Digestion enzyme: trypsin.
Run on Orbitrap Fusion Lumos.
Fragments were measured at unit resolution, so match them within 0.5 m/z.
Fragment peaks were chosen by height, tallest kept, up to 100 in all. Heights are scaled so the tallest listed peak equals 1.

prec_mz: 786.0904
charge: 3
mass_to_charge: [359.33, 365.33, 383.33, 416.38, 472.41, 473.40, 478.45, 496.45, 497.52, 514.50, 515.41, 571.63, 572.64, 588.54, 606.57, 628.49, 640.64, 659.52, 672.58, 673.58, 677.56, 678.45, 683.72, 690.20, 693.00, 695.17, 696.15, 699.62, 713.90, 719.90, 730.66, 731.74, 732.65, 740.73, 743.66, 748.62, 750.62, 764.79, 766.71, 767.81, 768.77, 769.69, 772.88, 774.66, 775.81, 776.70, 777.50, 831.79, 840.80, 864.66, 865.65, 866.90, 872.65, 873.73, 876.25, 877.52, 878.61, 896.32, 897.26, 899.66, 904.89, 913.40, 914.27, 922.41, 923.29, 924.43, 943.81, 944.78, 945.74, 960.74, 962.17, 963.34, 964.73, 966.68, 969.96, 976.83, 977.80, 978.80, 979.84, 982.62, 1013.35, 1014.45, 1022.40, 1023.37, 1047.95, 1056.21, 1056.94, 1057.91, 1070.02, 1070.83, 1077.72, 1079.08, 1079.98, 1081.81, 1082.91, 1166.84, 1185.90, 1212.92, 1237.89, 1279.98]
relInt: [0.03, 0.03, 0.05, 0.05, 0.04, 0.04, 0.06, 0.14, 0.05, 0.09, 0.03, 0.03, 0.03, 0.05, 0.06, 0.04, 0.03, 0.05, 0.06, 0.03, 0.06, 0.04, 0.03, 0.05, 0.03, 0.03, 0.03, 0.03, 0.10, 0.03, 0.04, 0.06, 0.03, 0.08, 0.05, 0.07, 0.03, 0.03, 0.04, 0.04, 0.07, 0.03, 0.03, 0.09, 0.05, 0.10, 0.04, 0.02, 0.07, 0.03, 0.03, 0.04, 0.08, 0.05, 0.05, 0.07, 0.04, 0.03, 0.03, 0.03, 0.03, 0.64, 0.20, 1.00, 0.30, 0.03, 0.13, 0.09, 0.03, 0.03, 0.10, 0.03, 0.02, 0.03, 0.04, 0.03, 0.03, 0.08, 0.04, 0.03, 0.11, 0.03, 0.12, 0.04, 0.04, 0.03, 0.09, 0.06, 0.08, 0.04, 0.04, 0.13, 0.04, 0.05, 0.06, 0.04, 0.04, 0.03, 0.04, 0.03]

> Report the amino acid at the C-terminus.
It is arginine (R).

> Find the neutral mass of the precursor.
2355.249 Da; that is (m/z − 1.00728) times 3.

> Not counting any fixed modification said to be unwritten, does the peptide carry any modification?
Yes. What should be reported: oxidation to kynurenine on W19.

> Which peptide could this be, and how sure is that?
1) TVISIPNGPSELAVTEAAW(+3.99)GLAR (90%)

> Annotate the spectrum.
| m/z | ion |
|---|---|
| 359.33 | y3 |
| 416.38 | y4 |
| 496.45 | b5-H2O |
| 497.52 | b5-H2O M+1 |
| 514.50 | b5 |
| 515.41 | b5 M+1 |
| 606.57 | y5 |
| 677.56 | y6 |
| 740.73 | b15 2+ |
| 748.62 | y7 |
| 877.52 | y8 |
| 878.61 | y8 M+1 |
| 913.40 | y18-H2O 2+ |
| 922.41 | y18 2+ |
| 962.17 | b19-H2O 2+ |
| 966.68 | b10 |
| 978.80 | y9 or y19 2+ |
| 1013.35 | y20-H2O 2+ |
| 1022.40 | y20 2+ |
| 1070.02 | y21-H2O 2+ or y21-NH3 2+ |
| 1279.98 | b13 |

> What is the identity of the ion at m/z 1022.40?
m/z 1022.40 is assigned as y20 2+, that is, the last 20 residues (SIPNGPSELAVTEAAWGLAR), charge 2+.